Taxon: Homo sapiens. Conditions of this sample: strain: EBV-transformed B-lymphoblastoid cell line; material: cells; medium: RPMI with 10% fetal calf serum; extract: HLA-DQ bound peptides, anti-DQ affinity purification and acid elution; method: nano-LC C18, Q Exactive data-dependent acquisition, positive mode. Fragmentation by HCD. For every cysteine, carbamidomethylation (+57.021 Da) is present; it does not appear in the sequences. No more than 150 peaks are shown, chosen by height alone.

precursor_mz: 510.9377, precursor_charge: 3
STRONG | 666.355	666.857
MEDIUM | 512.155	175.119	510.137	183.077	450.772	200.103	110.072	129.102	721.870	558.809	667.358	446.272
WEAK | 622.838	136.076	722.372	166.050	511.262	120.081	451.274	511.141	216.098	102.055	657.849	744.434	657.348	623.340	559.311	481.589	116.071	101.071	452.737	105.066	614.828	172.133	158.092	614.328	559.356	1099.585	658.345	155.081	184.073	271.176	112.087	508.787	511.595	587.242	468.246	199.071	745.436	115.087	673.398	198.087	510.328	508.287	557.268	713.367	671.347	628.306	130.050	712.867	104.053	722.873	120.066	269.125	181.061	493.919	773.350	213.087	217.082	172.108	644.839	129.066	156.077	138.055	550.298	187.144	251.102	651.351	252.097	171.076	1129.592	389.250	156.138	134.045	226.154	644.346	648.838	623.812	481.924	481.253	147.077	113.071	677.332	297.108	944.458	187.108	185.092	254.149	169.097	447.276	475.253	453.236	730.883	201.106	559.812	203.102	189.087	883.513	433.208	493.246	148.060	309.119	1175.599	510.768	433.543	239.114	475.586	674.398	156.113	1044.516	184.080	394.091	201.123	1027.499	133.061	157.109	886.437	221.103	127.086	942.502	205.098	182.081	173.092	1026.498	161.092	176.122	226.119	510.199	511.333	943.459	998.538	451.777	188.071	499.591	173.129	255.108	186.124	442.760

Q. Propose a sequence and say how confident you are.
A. AQSQTDRANLGTLR
How sure: 99%

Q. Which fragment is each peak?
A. 175.119: y1; 389.250: y3; 446.272: y4; 559.356: y5; 673.398: y6; 744.434: y7; 450.772: y8^2+; 508.287: y9^2+; 558.809: y10^2+; 622.838: y11^2+; 666.355: y12^2+; 200.103: b2; 157.109: y1-H2O; 158.092: y1-NH3; 271.176: y2-NH3; 186.124: y3-H2O^2+; 883.513: y8-NH3; 998.538: y9-NH3; 1099.585: y10-NH3; 550.298: y10-NH3^2+; 614.328: y11-NH3^2+; 657.348: y12-H2O^2+; 721.870: y13-NH3^2+; 183.077: b2-NH3; 269.125: b3-H2O; 172.108: a2; 189.087: internal TD-CO; 198.087: internal QS-H2O; 199.071: internal TD-H2O; 216.098: internal QS; 217.082: internal TD; 101.071: imm(Q); 112.087: imm(R-NH3); 176.122: y1 M+1; 184.080: b2-NH3 M+1; 201.106: b2 M+1; 447.276: y4 M+1; 451.274: y8^2+ M+1; 451.777: y8^2+ M+2; 559.311: y10^2+ M+1; 559.812: y10^2+ M+2; 614.828: y11-NH3^2+ M+1; 623.340: y11^2+ M+1; 657.849: y12-H2O^2+ M+1; 658.345: y12-H2O^2+ M+2; 666.857: y12^2+ M+1; 667.358: y12^2+ M+2; 674.398: y6 M+1; 722.372: y13-NH3^2+ M+1; 722.873: y13-NH3^2+ M+2; 745.436: y7 M+1

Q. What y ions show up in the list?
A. y1, y3, y4, y5, y6, y7, y8, y9, y10, y11 and y12.

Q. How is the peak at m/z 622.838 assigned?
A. Identity of m/z 622.838: y11^2+ - the last 11 residues (QTDRANLGTLR), charge 2+.